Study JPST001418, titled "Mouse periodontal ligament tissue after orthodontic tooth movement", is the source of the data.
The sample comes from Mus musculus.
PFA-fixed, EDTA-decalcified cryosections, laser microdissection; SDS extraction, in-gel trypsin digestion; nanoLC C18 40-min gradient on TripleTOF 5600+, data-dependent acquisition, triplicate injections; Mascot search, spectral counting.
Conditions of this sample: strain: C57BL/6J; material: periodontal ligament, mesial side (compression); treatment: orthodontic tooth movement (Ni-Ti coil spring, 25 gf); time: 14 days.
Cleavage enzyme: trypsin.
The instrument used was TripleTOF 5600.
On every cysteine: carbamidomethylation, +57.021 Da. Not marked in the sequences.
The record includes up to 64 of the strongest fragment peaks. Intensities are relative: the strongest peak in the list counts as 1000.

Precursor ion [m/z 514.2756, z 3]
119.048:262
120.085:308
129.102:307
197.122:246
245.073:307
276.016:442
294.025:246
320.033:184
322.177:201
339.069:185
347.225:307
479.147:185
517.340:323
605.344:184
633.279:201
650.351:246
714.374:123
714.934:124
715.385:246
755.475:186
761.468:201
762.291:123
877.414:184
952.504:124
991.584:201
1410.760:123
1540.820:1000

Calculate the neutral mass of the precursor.
1539.805 Da, obtained as 3 × (m/z − 1.00728).

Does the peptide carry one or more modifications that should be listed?
Yes, the peptide carries oxidation on M3.

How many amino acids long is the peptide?
13 residues in total.

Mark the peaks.
347.225,y3 +LSK
517.340,y5 +VA
761.468,y7 +PF
714.374,y12++
633.279,b5
877.414,b7 +FP
129.102,y1-H2O
1540.820,p

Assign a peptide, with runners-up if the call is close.
LEM[Oxidation]DKFPFVALSK - high, 99%

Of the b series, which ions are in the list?
b5 and b7.

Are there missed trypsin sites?
1 skipped, after K5.

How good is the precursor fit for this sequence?
+2.8 ppm, based on a calculated m/z of 514.2742.